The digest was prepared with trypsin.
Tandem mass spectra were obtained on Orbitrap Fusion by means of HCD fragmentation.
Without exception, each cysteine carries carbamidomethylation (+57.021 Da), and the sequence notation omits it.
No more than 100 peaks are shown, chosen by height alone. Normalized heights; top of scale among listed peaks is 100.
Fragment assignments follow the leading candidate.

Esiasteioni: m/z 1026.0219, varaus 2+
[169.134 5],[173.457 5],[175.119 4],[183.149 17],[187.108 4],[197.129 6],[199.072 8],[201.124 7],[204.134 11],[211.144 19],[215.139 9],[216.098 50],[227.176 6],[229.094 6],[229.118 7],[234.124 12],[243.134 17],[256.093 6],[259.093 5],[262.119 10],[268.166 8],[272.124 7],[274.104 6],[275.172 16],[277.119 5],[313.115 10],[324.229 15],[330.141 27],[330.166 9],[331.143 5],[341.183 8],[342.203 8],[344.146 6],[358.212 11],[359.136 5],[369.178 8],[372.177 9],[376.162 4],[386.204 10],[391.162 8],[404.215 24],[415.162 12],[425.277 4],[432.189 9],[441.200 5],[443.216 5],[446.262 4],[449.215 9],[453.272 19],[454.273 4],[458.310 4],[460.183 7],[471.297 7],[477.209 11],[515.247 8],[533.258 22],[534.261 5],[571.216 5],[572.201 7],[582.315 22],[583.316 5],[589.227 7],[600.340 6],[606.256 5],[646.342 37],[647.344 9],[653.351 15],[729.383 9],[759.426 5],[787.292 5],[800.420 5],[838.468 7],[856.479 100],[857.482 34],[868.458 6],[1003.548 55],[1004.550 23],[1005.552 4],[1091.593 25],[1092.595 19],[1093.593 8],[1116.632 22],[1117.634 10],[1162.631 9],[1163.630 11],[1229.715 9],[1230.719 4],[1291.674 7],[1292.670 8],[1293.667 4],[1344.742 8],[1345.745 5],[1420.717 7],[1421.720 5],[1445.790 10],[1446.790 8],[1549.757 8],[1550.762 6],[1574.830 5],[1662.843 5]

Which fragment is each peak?
183.149 → internal-PI-CO
187.108 → y2-NH3+
199.072 → b2-NH3+
201.124 → internal-DL-CO
204.134 → y2+
211.144 → internal-PI
215.139 → internal-LE-CO
216.098 → b2+
227.176 → internal-LL
229.094 → internal-NN
229.118 → internal-DL
234.124 → internal-NF-CO
243.134 → internal-LE
259.093 → internal-EE
262.119 → internal-NF
275.172 → y3+
277.119 → internal-FE
313.115 → b3-NH3+
324.229 → internal-PIL
330.141 → b3+
330.166 → internal-TDL
331.143 → b3+ isotope
342.203 → internal-DLL
358.212 → internal-LFP
372.177 → internal-LEE
376.162 → internal-NNF
386.204 → y4-H2O+
391.162 → internal-NFE
404.215 → y4+
443.216 → internal-LEEA
449.215 → a4+
453.272 → internal-PILE
454.273 → internal-PILE isotope
460.183 → b4-NH3+
471.297 → internal-LLFP
477.209 → b4+
515.247 → y5-H2O+
533.258 → y5+
534.261 → y5+ isotope
582.315 → internal-PILEE
583.316 → internal-PILEE isotope
589.227 → b5-NH3+
606.256 → b5+
646.342 → y6+
647.344 → y6+ isotope
653.351 → internal-PILEEA
759.426 → y7+
838.468 → y8-H2O+
856.479 → y8+
857.482 → y8+ isotope
1003.548 → y9+
1004.550 → y9+ isotope
1005.552 → y9+ 2nd isotope
1116.632 → y10+
1117.634 → y10+ isotope
1229.715 → y11+
1230.719 → y11+ isotope
1344.742 → y12+
1345.745 → y12+ isotope
1445.790 → y13+
1446.790 → y13+ isotope
1574.830 → y14+

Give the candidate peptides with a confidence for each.
TNNFETDLLFPILEEAGK
Certainty: 99%

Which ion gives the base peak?
The peak at m/z 856.479 comes from y8+, that is, the last 8 residues (PILEEAGK), charge 1+.